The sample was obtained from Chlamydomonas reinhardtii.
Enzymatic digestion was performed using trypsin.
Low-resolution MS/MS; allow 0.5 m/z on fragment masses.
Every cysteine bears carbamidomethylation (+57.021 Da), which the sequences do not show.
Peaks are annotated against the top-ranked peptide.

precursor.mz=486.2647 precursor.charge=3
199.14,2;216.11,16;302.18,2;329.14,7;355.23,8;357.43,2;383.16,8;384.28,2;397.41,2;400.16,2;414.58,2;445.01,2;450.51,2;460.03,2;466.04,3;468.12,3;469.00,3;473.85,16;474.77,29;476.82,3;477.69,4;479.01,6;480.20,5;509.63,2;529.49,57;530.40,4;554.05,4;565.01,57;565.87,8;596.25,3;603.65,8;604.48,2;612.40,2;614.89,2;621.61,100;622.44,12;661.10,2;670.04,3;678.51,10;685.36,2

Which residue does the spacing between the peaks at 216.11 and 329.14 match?
For a gap of 113.03, the match is leucine or isoleucine (L/I), with residue mass 113.08.

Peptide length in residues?
The peptide is 12 residues long.

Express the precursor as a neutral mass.
1455.772 Da, found by subtracting 1.00728 from the m/z and multiplying the difference by 3.

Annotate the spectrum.
y6^2 397.41, y7^2 479.01, y8^2 529.49, y9^2 565.01, y10^2 621.61, y11^2 678.51, b2 216.11, b3 329.14, b2-NH3 199.14, b4-NH3 383.16, b4-NH3 isotope 384.28

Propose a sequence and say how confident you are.
TNLATYITEFKR, probability 99%

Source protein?
Glycoside-hydrolase family GH114 TIM-barrel domain-containing protein (CHLRE_06g307650v5, A0A2K3DRG0), residues 91 to 102.

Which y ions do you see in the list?
y6, y7, y8, y9, y10 and y11.

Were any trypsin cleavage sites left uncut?
Cleavage was missed after K11, for a total of 1.

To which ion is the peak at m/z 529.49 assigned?
Peak m/z 529.49 -> y8^2: the last 8 residues (TYITEFKR), charge 2+.